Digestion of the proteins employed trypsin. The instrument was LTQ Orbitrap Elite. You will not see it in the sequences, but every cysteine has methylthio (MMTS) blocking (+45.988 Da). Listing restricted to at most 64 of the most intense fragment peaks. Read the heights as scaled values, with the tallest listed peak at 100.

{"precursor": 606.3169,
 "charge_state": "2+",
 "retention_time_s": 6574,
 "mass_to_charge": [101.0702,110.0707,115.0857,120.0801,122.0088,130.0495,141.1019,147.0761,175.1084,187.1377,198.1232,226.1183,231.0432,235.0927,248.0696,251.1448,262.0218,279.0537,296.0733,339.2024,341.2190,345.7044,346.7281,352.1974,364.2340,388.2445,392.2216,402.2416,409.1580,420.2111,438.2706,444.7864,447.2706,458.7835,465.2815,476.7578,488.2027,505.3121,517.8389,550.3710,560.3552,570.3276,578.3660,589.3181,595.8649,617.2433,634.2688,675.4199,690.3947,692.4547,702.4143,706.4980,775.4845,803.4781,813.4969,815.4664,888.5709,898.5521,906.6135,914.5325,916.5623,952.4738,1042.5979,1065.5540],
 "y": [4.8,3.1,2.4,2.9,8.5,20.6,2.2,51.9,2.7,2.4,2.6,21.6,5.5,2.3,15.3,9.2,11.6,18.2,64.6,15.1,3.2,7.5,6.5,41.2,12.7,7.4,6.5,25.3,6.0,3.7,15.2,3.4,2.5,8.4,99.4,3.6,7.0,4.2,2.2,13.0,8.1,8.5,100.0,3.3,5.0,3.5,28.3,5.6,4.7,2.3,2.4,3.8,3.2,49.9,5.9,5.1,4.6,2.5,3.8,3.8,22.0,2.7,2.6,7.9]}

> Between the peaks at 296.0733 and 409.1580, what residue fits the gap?
Here the gap is 113.0847, a match for leucine or isoleucine (L/I) with its residue mass of 113.0841.

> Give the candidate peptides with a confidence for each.
#1 TIHLIPQLCQ [99%]

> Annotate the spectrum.
y1 +Q (147.0761), y2 +C (296.0733), y3 +L (409.1580), y5 +PQ (634.2688), b3 +TIH (352.1974), b4 +L (465.2815), b5 +I (578.3660), b6 +P (675.4199), b7 +Q (803.4781), b7 2+ (402.2416), b8 +L (916.5623), b8 2+ (458.7835), b9 +C (1065.5540), y1-NH3 (130.0495), y5-NH3 (617.2433), b4-H2O (447.2706), b5-H2O (560.3552), b8-H2O (898.5521), a5 (550.3710), a7 (775.4845), a8 (888.5709), internal PQ-CO (198.1232), internal PQ (226.1183), internal IPQ (339.2024), internal IHL (364.2340), internal PQLC (488.2027), Q immonium (101.0702), H immonium (110.0707)

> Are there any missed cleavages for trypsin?
No, none.

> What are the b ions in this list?
b3, b4, b5, b6, b7, b8 and b9.